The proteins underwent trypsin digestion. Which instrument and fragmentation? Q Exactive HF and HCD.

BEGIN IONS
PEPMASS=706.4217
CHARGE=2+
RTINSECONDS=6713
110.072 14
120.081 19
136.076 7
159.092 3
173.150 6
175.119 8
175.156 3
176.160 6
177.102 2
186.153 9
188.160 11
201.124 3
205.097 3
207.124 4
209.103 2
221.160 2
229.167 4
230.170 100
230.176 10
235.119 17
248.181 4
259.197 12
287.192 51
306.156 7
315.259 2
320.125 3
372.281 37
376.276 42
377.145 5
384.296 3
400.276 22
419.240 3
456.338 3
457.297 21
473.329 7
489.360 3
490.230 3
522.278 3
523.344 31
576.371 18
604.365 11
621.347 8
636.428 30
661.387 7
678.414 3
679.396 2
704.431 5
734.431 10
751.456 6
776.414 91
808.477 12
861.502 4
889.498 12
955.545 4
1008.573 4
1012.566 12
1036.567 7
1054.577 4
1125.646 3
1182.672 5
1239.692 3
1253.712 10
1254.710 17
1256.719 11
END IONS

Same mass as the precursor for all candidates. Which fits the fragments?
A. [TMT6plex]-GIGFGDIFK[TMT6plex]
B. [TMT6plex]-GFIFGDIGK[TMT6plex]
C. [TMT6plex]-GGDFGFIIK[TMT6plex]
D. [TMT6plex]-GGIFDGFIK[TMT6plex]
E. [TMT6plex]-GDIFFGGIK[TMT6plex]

(A)
Ion matches (b and y): 16 for A, 4 for B, 5 for C, 11 for D and 5 for E.

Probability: 99%
Peak assignments:
- y1 +K[TMT6plex], 376.276
- y2 +F, 523.344
- y3 +I, 636.428
- y4 +D, 751.456
- y5 +G, 808.477
- y6 +F, 955.545
- y7 +G, 1012.566
- y8 +I, 1125.646
- b1 +[TMT6plex]-G, 287.192
- b2 +I, 400.276
- b3 +G, 457.297
- b4 +F, 604.365
- b5 +G, 661.387
- b6 +D, 776.414
- b7 +I, 889.498
- b8 +F, 1036.567
- y4-17, 734.431
- a1, 259.197
- a2, 372.281
- a4, 576.371
- a7, 861.502
- a8, 1008.573
- internal GF-28, 177.102
- internal GF, 205.097
- internal FGD, 320.125
- internal GFGD, 377.145
- immonium F, 120.081
- tag ion, 230.170